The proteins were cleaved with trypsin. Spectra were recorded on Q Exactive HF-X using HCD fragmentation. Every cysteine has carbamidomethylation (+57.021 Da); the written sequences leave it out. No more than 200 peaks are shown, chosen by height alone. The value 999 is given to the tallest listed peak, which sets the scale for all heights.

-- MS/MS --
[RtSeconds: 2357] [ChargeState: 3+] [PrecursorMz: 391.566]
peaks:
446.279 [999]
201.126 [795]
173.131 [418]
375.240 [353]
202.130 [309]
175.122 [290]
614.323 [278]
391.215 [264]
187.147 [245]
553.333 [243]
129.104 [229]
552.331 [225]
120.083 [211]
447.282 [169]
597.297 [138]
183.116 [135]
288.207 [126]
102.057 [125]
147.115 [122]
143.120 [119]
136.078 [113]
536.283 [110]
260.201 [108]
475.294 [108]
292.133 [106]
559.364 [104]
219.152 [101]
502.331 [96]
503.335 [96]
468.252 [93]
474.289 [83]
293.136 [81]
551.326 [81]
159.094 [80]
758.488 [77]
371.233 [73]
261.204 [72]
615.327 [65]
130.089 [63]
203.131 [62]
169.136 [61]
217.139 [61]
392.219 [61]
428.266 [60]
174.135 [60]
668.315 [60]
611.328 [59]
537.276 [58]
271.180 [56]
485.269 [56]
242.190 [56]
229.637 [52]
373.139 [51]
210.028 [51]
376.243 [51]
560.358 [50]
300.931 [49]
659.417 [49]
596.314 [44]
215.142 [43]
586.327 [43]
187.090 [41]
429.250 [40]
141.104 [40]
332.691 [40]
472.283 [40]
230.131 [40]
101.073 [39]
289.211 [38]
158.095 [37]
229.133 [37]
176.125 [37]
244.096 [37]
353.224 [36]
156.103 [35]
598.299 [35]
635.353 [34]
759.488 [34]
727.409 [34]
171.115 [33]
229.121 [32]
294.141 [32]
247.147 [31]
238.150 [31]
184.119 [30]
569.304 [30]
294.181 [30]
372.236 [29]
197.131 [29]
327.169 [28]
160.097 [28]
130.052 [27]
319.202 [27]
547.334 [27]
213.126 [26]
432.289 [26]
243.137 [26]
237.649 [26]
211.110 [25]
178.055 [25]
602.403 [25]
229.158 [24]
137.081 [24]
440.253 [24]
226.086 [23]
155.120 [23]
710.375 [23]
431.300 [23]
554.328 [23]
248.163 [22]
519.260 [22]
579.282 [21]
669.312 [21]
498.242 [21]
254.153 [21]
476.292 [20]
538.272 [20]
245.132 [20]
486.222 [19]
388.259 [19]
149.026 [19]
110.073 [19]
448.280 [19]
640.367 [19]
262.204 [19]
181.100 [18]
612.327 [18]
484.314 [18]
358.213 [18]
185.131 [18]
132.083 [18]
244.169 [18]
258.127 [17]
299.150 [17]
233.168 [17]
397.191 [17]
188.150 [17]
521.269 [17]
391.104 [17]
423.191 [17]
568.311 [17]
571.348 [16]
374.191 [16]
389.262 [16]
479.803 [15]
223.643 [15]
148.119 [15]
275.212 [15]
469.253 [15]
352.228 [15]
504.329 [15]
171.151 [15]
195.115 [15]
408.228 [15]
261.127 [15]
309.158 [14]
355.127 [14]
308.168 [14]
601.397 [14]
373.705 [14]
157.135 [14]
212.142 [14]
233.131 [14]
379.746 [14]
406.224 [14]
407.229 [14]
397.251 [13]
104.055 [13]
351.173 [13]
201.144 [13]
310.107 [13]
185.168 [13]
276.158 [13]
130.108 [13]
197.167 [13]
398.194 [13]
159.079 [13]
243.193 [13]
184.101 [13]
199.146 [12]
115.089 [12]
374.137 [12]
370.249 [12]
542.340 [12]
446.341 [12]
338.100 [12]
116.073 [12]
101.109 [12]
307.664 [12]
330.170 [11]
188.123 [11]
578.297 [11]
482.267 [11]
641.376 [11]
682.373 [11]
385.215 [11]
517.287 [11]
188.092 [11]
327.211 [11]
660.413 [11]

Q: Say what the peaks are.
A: a1+ 101.11 | E immonium 102.06 | y1-NH3+ 158.10 | y1+ 175.12 | y1+ M+1 176.13 | y3++ 188.12 | y4++ 223.64 | b2+ 242.19 | b2+ M+1 243.19 | y2-NH3+ 271.18 | y2+ 288.21 | y2+ M+1 289.21 | b5-NH3++ 299.15 | b5++ 307.66 | b3-H2O+ 353.22 | internal-ENE-H2O 355.13 | y3-NH3+ 358.21 | b3+ 371.23 | b3+ M+1 372.24 | internal-ENE 373.14 | y3+ 375.24 | y3+ M+1 376.24 | y4-H2O+ 428.27 | y4-NH3+ 429.25 | y4+ 446.28 | y4+ M+1 447.28 | b4-NH3+ 468.25 | b4-NH3+ M+1 469.25 | y5-NH3+ 542.34 | y5+ 559.36 | a5+ 586.33 | b5-H2O+ 596.31 | b5-NH3+ 597.30 | b5-NH3+ M+1 598.30 | b5+ 614.32 | b5+ M+1 615.33 | b6+ 727.41

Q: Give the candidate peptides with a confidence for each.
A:
1. KLENELASIR (confidence 0.99)